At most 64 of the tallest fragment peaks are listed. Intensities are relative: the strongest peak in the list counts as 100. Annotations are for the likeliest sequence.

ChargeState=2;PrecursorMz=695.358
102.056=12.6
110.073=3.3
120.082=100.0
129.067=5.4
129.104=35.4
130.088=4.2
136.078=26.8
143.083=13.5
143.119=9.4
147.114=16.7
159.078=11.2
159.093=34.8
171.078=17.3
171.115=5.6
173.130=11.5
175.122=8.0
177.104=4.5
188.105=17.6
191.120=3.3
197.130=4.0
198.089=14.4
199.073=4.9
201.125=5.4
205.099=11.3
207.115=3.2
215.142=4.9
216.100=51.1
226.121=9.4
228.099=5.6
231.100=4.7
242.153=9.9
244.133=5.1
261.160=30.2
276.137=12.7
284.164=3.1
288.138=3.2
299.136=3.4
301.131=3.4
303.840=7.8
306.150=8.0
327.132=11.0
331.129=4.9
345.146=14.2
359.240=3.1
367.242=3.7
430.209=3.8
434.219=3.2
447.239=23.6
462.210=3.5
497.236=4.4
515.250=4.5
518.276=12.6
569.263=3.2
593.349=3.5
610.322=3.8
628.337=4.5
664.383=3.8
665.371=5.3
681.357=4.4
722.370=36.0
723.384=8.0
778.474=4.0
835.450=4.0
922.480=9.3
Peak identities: no assignments
Putative peptide: no confident match

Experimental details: The sample was sourced from Borreliella burgdorferi. Sample details: strain: B31; time: stationary phase; method: Q Exactive.